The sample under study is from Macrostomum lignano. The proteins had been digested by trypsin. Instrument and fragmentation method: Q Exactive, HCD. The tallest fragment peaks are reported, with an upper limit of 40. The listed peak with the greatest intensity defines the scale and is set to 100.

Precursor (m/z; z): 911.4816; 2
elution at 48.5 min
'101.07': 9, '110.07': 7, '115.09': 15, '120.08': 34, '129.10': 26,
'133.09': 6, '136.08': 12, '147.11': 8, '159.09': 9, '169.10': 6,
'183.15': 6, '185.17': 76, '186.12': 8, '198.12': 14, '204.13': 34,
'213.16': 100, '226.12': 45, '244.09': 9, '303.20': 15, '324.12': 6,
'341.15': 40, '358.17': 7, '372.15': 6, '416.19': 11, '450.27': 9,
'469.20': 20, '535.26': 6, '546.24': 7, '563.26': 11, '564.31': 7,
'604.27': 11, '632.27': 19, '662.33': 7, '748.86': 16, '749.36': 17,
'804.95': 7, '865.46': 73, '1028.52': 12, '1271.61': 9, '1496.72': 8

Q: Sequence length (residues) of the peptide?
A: The peptide is 16 residues long.

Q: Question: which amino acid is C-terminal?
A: Lysine, i.e. K.

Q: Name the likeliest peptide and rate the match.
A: VLIPQDQYPGFNFVGK
Match confidence: near certain

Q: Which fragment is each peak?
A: 147.11 [y1], 204.13 [y2], 303.20 [y3], 450.27 [y4], 564.31 [y5], 865.46 [y8], 1028.52 [y9], 1271.61 [y11], 1496.72 [y13], 748.86 [y13^2], 213.16 [b2], 129.10 [y1-H2O], 186.12 [y2-H2O], 185.17 [a2], 198.12 [int PQ-CO], 226.12 [int PQ], 244.09 [int QD], 341.15 [int PQD], 372.15 [int QDQ], 416.19 [int PGFN], 469.20 [int PQDQ], 563.26 [int PGFNF], 632.27 [int PQDQY], 662.33 [int PGFNFV], 101.07 [imm. Q], 120.08 [imm. F], 136.08 [imm. Y], 749.36 [y13^2 13C]